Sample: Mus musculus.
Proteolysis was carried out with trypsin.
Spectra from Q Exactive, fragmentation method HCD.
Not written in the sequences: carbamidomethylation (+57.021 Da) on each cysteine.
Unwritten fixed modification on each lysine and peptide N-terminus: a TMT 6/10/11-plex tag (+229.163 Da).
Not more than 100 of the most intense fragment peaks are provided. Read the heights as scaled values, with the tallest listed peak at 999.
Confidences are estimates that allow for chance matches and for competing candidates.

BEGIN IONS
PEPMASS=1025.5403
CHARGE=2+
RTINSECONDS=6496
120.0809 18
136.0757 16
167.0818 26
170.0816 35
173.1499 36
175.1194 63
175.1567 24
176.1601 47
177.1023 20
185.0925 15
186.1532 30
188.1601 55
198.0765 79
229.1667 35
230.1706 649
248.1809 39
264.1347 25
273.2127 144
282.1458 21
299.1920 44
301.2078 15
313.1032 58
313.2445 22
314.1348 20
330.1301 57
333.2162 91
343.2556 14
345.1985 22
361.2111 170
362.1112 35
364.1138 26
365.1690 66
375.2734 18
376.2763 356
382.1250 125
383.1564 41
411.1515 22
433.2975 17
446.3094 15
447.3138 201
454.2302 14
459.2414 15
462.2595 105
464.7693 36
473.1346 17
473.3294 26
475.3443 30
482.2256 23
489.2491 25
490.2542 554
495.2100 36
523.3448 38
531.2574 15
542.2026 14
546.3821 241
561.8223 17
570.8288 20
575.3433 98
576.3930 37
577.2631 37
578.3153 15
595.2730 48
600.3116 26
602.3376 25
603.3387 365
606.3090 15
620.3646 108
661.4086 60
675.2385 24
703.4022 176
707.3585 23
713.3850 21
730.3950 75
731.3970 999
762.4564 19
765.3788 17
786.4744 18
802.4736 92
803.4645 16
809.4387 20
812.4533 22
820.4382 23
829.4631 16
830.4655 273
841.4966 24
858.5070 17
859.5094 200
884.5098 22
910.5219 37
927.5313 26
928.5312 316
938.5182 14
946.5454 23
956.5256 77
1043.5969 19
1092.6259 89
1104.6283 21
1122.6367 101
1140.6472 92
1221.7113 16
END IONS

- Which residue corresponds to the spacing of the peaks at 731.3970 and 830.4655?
  gap=99.0685; residue=valine (V); residue mass=99.0684

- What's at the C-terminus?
  The residue is lysine (K).

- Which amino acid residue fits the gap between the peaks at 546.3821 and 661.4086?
  Measured gap 115.0265 versus residue mass 115.0269: a match to aspartate (D).

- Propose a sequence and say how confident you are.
  1. MEIQVPPS(ph)PTDVAK (99%)

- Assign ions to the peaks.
  731.3970  b4+
230.1706  cleaved tag
490.2542  b2+
603.3387  b3+
376.2763  y1+
928.5312  y7-H3PO4+
830.4655  b5+
546.3821  y3+
447.3138  y2+
859.5094  y6+
703.4022  a4+
361.2111  b1+
462.2595  a2+
1122.6367  y9-H3PO4+
575.3433  a3+
802.4736  a5+
333.2162  a1+
661.4086  y4+
464.7693  y7-H3PO4++
362.1112  internal PPS(ph)
675.2385  internal PPS(ph)PTD
841.4966  y6-H2O+
812.4533  b5-H2O+
713.3850  b4-H2O+
314.1348  internal PTD
762.4564  y5+
561.8223  y9-H3PO4++
1221.7113  y10-H3PO4+

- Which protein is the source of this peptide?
  Rho GTPase-activating protein 21 (Arhgap21, Q6DFV3), residues 242 to 255.

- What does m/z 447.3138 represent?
  The peak at m/z 447.3138 belongs to y2+, i.e. the last 2 residues (AK), charge 1+.

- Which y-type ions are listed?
  y1, y2, y3, y4, y5 and y6.

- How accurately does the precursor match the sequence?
  The computed m/z is 1025.5384; the error is therefore +1.8 ppm.